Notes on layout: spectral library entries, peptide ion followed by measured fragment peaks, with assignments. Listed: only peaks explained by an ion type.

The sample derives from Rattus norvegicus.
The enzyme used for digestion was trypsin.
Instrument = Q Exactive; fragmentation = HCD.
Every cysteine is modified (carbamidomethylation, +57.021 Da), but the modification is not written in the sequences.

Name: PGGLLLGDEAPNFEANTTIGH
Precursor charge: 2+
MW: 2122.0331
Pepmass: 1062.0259
peak_mz	intensity	annotation
155.081	0.07	b_2
156.077	0.45	y_1
171.114	0.07	internal GL
195.088	0.09	y_2-H2O
212.103	0.39	b_3
213.098	0.64	y_2
284.196	0.07	internal GLL
297.192	0.52	a_4
325.187	0.94	b_4
326.184	0.30	y_3
341.218	0.07	internal GGLL
410.277	0.40	a_5
427.230	0.12	y_4
438.271	0.88	b_5
488.212	0.09	internal PNFE
523.358	0.30	a_6
528.275	0.12	y_5
551.354	0.43	b_6
559.250	0.06	internal PNFEA
608.375	0.09	b_7
642.317	0.16	y_6
705.394	0.06	b_8-H2O
713.361	0.19	y_7
723.403	0.25	b_8
842.396	0.15	y_8
852.440	0.12	b_9
905.467	0.08	b_10-H2O
923.482	0.35	b_10
971.453	0.09	y_9-H2O
989.460	0.11	y_9
1182.541	0.08	y_11-H2O
1183.539	0.09	y_11-NH3
1200.562	1.00	y_11
1271.599	0.31	y_12
1382.624	0.07	y_13-H2O
1400.650	0.22	y_13
1410.704	0.09	b_14
1481.704	0.08	b_15
1515.671	0.12	y_14
1554.669	0.08	y_15-H2O
1572.690	0.71	y_15
1685.771	0.31	y_16
1967.958	0.06	b_20
Est. probability: 0.99